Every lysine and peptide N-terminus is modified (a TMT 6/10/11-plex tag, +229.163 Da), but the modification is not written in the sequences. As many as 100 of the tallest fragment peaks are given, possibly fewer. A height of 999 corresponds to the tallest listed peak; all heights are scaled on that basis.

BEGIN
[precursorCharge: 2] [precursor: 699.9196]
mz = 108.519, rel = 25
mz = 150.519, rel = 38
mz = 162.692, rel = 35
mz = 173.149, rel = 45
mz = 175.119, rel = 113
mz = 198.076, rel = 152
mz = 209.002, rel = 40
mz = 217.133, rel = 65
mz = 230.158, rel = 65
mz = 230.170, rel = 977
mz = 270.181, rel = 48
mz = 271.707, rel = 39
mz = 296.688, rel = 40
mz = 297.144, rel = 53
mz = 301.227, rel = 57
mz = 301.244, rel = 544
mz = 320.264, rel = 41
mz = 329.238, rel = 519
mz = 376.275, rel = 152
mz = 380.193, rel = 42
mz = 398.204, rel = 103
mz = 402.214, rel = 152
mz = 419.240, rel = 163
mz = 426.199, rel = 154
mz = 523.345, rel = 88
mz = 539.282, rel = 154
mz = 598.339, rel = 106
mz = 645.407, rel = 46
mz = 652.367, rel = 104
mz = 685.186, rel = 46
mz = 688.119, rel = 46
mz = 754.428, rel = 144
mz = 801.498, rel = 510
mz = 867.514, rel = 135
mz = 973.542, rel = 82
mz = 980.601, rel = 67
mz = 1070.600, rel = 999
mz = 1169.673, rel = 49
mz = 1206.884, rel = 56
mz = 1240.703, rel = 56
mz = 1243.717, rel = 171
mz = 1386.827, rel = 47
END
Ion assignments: [(175.12, "y1 +R"), (419.24, "y3 +PF"), (645.41, "y5 +II"), (801.50, "y7 +GV"), (973.54, "y9 +GD"), (1070.60, "y10 +P"), (329.24, "b1 +V"), (598.34, "b4 +PGD"), (754.43, "b6 +GV"), (867.51, "b7 +I"), (980.60, "b8 +I"), (402.21, "y3-NH3"), (301.24, "a1"), (270.18, "internal-GVI"), (426.20, "internal-PGDGV"), (539.28, "internal-PGDGVI"), (230.17, "tag ion")]
Best match: VPGDGVIIPFR (almost certain, 99%)
Elemental formula: C63[13C]4H108N15[15N]O16; Theoretical neutral mass: 1397.8234 Da; Precursor error: +0.9 ppm; Backbone bonds with an ion: 7 of 10; Order not fixed by the main ion series: G3-D4, G5-V6, P9-F10

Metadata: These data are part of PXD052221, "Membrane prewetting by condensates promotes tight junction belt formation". The sample analysed here came from Canis lupus familiaris. Experimental condition: strain: MDCK-II. Digestion of the proteins employed trypsin. Acquisition was done on Orbitrap Fusion Lumos.